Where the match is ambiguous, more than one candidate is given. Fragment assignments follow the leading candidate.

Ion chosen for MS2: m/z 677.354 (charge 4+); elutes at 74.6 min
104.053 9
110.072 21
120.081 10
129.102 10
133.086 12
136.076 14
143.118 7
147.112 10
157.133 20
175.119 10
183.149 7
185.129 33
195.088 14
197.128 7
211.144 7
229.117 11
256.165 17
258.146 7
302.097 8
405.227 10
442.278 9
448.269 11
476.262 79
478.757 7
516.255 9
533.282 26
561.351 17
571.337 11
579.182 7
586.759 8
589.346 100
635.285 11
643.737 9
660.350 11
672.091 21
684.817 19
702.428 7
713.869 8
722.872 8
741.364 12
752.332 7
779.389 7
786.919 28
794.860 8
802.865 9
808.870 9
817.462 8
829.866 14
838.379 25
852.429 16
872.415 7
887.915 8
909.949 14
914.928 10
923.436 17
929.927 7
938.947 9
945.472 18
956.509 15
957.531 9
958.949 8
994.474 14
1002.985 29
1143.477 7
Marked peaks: 147.112 = y(1) | 956.509 = y(8) | 478.757 = y(8)++ | 909.949 = y(16)++ | 945.472 = y(17)++ | 1002.985 = y(18)++ | 195.088 = b(2) | 405.227 = b(4) | 476.262 = b(5) | 589.346 = b(6) | 702.428 = b(7) | 817.462 = b(8) | 586.759 = b(11)++ | 635.285 = b(12)++ | 684.817 = b(13)++ | 741.364 = b(14)++ | 129.102 = y(1)-H2O | 258.146 = y(2)-H2O | 994.474 = y(18)-NH3++ | 571.337 = b(6)-H2O | 448.269 = a(5) | 561.351 = a(6) | 157.133 = int. LA-CO | 183.149 = int. PL-CO | 185.129 = int. LA | 197.128 = int. PV | 211.144 = int. PL | 229.117 = int. ID | 104.053 = M immonium | 110.072 = H immonium
Candidate sequences:
1. HGPLALIDADMPVIVVAPNNELLEK and a potassium ion in place of a proton (+37.956 Da), position not fixed by the fragments (confidence 0.90)
Measured neutral mass: 2705.387 Da

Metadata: Proteins were digested with trypsin. Acquired on Q Exactive HF with HCD.